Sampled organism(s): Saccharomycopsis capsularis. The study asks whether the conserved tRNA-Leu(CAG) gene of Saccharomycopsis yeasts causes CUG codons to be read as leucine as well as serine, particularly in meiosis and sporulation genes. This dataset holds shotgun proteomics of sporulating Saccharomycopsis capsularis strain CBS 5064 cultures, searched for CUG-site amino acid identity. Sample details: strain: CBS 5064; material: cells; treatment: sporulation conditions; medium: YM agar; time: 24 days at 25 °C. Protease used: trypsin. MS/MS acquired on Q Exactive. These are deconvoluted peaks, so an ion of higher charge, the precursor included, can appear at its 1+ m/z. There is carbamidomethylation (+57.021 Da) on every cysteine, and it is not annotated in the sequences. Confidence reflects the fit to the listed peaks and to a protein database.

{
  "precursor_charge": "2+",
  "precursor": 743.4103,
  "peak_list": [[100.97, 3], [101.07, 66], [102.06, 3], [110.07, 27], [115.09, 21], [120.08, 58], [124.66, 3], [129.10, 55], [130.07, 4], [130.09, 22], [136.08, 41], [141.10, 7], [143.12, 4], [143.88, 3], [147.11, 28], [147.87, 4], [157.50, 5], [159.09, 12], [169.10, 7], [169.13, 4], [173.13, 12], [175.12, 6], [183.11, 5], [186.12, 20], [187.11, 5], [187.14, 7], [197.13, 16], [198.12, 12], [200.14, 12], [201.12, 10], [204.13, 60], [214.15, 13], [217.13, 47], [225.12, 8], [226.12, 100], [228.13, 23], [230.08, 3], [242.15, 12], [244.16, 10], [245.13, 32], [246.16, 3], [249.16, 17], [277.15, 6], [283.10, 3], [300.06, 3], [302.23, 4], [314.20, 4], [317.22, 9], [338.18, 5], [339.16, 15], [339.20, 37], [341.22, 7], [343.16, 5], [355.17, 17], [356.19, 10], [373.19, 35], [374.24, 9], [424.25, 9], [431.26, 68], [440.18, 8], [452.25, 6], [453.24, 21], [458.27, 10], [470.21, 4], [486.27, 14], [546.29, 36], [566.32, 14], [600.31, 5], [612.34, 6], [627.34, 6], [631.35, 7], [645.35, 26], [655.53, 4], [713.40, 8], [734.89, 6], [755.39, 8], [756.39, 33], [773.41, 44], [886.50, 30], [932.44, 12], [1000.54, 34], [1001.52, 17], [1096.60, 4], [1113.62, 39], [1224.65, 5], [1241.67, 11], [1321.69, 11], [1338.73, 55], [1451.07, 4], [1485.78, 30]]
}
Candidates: {"FPQLNIQVDGGLGK": 0.99}
Molecular formula: C67H108N18O20
Explained intensity: 76%
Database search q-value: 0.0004
Precursor neutral mass: 1484.806 Da
Order taken from the database: none
Peaks accounted for: internal-PQ (226.12), y5 (431.26), immonium Q (101.07), y2 (204.13), immonium F (120.08), y1-H2O (129.10), y13 (1338.73), a2 (217.13), y8 (773.41), y11 (1113.62), internal-PQL (339.20), y6 (546.29), b3 (373.19), y10 (1000.54), y8-NH3 (756.39), b2 (245.13), y9 (886.50), y1 (147.11), y7 (645.35), internal-LN (228.13), y1-NH3 (130.09), internal-PQLN (453.24), y2-H2O (186.12), b3-H2O (355.17), internal-PQLNI (566.32), b4 (486.27), internal-QL-CO (214.15), internal-PQ-CO (198.12), internal-LN-CO (200.14), internal-QL (242.15), y12 (1241.67), b13-H2O (1321.69), a4 (458.27), internal-QLN (356.19), y3 (317.22), y4 (374.24), b6 (713.40), y8-H2O (755.39), internal-LNI (341.22), y12-H2O++ (612.34), p-NH3++ (734.89), y7-H2O (627.34), b5 (600.31), internal-QVD (343.16), y2-NH3 (187.11), y12-NH3 (1224.65), y11-NH3 (1096.60), internal-DGG (230.08)